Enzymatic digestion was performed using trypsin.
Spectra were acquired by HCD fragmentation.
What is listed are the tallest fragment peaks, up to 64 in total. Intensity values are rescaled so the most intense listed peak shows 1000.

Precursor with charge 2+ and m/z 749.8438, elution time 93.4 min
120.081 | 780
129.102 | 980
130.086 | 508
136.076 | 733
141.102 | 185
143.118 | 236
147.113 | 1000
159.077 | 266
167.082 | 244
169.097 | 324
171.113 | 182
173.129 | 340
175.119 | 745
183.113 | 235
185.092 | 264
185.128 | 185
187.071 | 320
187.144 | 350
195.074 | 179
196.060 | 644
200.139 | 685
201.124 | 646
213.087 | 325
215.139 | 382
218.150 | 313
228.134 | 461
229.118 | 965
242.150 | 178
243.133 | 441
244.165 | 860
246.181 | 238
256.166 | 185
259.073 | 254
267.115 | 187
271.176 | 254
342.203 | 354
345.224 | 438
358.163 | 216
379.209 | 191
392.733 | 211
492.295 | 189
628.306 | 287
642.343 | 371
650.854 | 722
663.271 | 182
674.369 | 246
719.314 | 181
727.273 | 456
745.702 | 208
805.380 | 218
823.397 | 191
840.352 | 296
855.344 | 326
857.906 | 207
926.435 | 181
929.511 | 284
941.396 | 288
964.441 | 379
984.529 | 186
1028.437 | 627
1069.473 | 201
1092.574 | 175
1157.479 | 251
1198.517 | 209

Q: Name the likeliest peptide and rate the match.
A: IDLESTIDM(+15.99)SC(+57.02)AK
Match probability: 0.99

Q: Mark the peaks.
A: 129.102 (y1-H2O), 130.086 (y1-NH3), 147.113 (y1), 200.139 (y2-H2O), 201.124 (a2), 218.150 (y2), 229.118 (b2), 342.203 (b3), 358.163 (internal DLE), 663.271 (y6-CH4SO), 727.273 (y6), 840.352 (y7), 941.396 (y8), 964.441 (y9-CH4SO), 1028.437 (y9), 1157.479 (y10)

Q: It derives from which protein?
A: Prolyl 3-hydroxylase OGFOD1 (OGFOD1, Q8N543), residues 133 to 145.